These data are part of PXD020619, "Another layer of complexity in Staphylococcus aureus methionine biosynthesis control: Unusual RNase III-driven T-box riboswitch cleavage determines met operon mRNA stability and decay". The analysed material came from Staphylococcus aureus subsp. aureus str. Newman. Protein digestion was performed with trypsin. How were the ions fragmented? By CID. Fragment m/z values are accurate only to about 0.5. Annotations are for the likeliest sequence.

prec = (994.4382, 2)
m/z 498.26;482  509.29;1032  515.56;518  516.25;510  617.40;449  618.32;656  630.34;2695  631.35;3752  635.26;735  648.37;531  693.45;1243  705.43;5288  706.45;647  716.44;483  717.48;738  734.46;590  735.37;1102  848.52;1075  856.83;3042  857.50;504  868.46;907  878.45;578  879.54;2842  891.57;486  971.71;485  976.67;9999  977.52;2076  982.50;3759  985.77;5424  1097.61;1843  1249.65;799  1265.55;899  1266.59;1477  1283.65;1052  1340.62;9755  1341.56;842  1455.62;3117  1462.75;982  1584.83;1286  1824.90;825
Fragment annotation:
- 509.29: y4
- 868.46: y7
- 982.50: y8
- 1097.61: y9
- 1340.62: y11
- 1455.62: y12
- 1584.83: y13
- 856.83: y14++
- 648.37: b5
- 891.57: b7
- 516.25: b4-NH3
- 630.34: b5-H2O
- 631.35: b5-NH3
- 1462.75: b12-NH3
- 1824.90: b15-NH3
- 705.43: y6 or b6
- 1265.55: b10-H2O or y10-H2O
- 1266.59: b10-NH3 or y10-NH3
- 1283.65: y10 or b10
- 985.77: prec-H2O++
- 1341.56: y11 isotope
Candidates:
- QFKEN(deam)GWDNYPVC(cam)MAK: 95%
PTMs: deamidation on N5 and carbamidomethylation on C13
Mass error: +0.7 ppm
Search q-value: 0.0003
Taxon: Staphylococcus aureus
Measured neutral mass: 1986.862 Da
Stretches of unproven order: Q1-F2, G6-W7, Y10-V12, C13-K16